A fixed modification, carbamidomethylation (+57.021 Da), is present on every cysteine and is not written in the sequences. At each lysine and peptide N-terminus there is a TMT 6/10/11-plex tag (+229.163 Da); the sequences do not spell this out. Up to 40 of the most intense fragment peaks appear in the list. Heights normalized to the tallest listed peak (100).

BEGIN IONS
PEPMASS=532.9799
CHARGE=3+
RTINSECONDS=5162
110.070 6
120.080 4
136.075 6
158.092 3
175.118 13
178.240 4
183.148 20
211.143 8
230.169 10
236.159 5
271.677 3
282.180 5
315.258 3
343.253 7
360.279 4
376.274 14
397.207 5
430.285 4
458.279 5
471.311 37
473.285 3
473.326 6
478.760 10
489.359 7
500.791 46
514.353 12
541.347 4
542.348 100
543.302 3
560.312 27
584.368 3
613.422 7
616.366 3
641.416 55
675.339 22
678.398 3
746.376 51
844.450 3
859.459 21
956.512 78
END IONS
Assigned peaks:
175.118 y1
473.285 y4
560.312 y5
675.339 y6
746.376 y7
859.459 y8
956.512 y9
478.760 y9^2+
343.253 b1
471.311 b2
542.348 b3
641.416 b4
158.092 y1-17
315.258 a1
514.353 a3
613.422 a4
183.148 int PL-28
211.143 int PL
282.180 int PLA
397.207 int PLAD
230.169 tag ion
First choice: IQAVPLADSQAVR
ID confidence: firm, 99%
Chemical formula: C67[13C]4H122N19[15N]O21
Precursor mass error: -1.2 ppm
Matched intensity: 79%
Backbone bonds with an ion: 10 of 12
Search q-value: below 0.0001
Protein: Plectin (PYGM, A0ABI7VTX6)
Residues: 1619-1631

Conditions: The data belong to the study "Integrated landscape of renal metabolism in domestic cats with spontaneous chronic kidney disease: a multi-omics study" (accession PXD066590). The sample was taken from Felis catus. Experimental condition: material: kidney cortex. The protease used was trypsin. Mass spectrometer: Orbitrap Fusion Lumos.